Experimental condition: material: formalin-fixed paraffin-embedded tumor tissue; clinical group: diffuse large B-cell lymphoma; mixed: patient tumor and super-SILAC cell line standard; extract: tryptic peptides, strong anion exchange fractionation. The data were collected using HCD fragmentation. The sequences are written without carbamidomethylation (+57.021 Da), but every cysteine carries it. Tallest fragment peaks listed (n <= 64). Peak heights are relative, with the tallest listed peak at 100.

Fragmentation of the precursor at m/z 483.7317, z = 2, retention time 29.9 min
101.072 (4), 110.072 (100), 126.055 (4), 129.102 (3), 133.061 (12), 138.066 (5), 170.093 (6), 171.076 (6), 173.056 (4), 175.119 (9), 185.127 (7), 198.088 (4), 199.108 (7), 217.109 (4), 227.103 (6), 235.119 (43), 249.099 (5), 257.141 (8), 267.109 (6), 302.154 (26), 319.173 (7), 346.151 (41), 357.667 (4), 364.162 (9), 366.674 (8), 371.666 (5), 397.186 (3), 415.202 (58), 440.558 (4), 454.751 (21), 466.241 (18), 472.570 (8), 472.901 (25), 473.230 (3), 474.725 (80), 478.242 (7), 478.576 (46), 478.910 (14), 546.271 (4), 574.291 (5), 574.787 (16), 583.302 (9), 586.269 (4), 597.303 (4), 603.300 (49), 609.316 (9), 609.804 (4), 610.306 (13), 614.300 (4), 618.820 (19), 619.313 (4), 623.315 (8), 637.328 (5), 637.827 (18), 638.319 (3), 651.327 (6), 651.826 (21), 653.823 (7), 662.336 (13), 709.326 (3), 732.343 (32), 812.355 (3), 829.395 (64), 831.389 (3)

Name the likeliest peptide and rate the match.
#1 HPEHFSGR (prob. 99%)

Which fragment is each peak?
{"110.072": "imm(H)", "175.119": "y1", "199.108": "int. PE-CO", "217.109": "b2-H2O", "227.103": "int. PE", "235.119": "b2", "249.099": "int. EH-H2O", "267.109": "int. EH", "302.154": "y5++", "319.173": "y3", "346.151": "b3-H2O", "357.667": "y6-H2O++", "364.162": "b3", "366.674": "y6++", "415.202": "y7++", "466.241": "y4", "474.725": "p-H2O++", "586.269": "y5-NH3", "603.300": "y5", "732.343": "y6", "829.395": "y7"}

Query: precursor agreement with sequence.
The calculated m/z is 483.7307, so the error is +2.2 ppm.

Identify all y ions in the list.
y1, y3, y4, y5, y6 and y7.

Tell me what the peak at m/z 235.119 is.
The annotation at m/z 235.119 is b2, which stands for the first 2 residues (HP), charge 1+.